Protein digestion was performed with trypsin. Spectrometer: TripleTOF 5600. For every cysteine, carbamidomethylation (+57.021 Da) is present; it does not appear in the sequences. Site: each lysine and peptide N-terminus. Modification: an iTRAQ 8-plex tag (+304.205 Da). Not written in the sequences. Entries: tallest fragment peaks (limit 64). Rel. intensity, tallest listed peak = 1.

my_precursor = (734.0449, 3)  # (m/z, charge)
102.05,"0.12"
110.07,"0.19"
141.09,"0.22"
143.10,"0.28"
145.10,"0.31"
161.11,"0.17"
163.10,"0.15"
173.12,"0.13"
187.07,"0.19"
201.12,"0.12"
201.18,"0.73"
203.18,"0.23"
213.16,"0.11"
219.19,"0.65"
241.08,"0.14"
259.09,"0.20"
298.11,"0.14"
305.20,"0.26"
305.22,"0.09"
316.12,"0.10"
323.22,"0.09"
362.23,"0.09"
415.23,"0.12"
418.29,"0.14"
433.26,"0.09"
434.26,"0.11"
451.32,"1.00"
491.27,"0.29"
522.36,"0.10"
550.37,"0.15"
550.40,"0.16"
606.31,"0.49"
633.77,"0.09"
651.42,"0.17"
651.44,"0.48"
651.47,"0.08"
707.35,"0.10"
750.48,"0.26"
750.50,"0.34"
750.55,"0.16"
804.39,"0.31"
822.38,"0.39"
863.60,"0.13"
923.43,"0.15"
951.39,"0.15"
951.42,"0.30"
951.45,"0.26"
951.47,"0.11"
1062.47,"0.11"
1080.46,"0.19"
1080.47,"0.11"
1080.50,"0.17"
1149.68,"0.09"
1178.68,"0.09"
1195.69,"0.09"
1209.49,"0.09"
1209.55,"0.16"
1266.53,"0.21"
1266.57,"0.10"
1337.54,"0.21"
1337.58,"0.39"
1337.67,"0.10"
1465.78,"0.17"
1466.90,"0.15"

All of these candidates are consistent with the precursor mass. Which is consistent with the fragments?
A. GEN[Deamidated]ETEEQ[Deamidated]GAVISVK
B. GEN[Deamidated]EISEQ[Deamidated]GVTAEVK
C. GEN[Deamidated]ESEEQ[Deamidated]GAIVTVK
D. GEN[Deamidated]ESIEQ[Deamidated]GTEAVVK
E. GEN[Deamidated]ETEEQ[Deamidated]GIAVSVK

C

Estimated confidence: 0.99
Peak assignments:
* 298.11 = int. EQ[Deamidated]G-H2O
* 316.12 = int. EQ[Deamidated]G
* 362.23 = b(1)
* 451.32 = y(1)
* 491.27 = b(2)
* 550.40 = y(2)
* 606.31 = b(3)
* 651.44 = y(3)
* 750.50 = y(4)
* 822.38 = b(5)
* 863.60 = y(5)
* 951.42 = b(6)
* 1062.47 = b(7)-H2O
* 1080.46 = b(7)
* 1209.49 = b(8)
* 1266.53 = b(9)
* 1337.58 = b(10)
* 1465.78 = y(11)